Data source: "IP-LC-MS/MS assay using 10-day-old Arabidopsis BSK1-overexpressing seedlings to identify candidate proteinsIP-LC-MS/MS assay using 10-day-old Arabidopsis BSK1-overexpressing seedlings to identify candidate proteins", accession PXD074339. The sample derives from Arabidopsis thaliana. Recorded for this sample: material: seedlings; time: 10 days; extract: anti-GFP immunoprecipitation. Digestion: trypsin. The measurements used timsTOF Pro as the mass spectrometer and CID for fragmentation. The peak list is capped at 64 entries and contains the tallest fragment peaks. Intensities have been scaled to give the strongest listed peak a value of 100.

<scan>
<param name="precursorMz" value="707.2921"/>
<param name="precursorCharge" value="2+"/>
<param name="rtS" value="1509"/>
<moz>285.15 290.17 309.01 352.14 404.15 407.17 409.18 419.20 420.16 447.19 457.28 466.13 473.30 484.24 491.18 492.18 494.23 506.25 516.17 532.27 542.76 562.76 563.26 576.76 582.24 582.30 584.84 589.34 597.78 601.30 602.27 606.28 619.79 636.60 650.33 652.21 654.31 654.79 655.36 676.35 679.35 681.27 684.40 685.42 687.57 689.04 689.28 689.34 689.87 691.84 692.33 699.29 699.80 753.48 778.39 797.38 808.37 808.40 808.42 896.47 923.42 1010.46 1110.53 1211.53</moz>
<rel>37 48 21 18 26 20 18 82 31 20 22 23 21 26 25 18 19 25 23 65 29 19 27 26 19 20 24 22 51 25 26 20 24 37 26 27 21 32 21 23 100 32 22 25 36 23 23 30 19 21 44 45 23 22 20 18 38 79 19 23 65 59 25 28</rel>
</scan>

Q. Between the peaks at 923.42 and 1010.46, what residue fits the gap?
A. Gap: 87.04 | Match: serine (S) | Residue mass: 87.03

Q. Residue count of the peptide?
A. Residue count: 12.

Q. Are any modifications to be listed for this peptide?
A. No, nothing to report.

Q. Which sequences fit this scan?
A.
1. SDSNSDEFLEDR (confidence 99%)

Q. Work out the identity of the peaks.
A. 679.35 -> y(5) | 923.42 -> y(7) | 532.27 -> y(4) | 1010.46 -> y(8) | 808.37 -> y(6) | 654.79 -> y(11)-H2O^2 | 1211.53 -> y(10) | 563.26 -> y(9)^2+i | 404.15 -> b(4) | 491.18 -> b(5) | 562.76 -> y(9)^2

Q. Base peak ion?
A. You are looking at y(5) at m/z 679.35, which corresponds to the last 5 residues (FLEDR), charge 1+.

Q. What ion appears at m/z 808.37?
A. Identity of m/z 808.37: y(6) - the last 6 residues (EFLEDR), charge 1+.

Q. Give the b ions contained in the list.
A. b4 and b5.

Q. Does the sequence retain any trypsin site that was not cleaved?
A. Zero.